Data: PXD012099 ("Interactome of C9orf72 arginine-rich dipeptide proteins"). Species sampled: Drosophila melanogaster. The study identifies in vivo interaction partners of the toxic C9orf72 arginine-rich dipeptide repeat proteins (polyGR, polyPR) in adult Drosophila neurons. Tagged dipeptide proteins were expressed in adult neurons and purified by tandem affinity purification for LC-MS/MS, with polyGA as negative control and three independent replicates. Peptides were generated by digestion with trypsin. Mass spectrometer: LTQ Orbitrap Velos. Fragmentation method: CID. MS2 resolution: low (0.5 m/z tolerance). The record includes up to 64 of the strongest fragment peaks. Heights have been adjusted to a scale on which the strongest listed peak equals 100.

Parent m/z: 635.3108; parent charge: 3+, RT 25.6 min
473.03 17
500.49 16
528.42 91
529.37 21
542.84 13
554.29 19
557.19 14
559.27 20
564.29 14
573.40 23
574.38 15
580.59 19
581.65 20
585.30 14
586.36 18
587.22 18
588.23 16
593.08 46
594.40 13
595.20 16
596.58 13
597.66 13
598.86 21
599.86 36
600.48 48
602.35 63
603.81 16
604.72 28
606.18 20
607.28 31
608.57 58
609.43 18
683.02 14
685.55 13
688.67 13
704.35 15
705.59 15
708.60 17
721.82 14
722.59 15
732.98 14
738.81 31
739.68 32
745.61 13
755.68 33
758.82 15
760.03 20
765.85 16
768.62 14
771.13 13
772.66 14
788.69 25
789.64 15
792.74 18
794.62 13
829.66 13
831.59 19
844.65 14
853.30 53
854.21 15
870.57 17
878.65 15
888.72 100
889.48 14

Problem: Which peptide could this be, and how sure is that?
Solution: KAEVTESC[Carbamidomethyl]EDNLPQKR (99%)

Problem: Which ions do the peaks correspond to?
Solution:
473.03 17 ?
500.49 16 y8++
528.42 91 y4
529.37 21 ?
542.84 13 ?
554.29 19 ?
557.19 14 ?
559.27 20 ?
564.29 14 ?
573.40 23 ?
574.38 15 ?
580.59 19 y9++
581.65 20 ?
585.30 14 ?
586.36 18 ?
587.22 18 ?
588.23 16 ?
593.08 46 y15+++
594.40 13 ?
595.20 16 ?
596.58 13 ?
597.66 13 ?
598.86 21 ?
599.86 36 ?
600.48 48 ?
602.35 63 ?
603.81 16 ?
604.72 28 ?
606.18 20 ?
607.28 31 ?
608.57 58 ?
609.43 18 ?
683.02 14 ?
685.55 13 ?
688.67 13 ?
704.35 15 ?
705.59 15 ?
708.60 17 ?
721.82 14 ?
722.59 15 ?
732.98 14 ?
738.81 31 y12++
739.68 32 ?
745.61 13 ?
755.68 33 y6
758.82 15 ?
760.03 20 ?
765.85 16 ?
768.62 14 ?
771.13 13 ?
772.66 14 ?
788.69 25 y13++
789.64 15 ?
792.74 18 ?
794.62 13 ?
829.66 13 ?
831.59 19 ?
844.65 14 ?
853.30 53 y14++
854.21 15 ?
870.57 17 y7
878.65 15 ?
888.72 100 y15++
889.48 14 ?

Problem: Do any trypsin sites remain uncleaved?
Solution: 2 left uncut: after K1 and K15.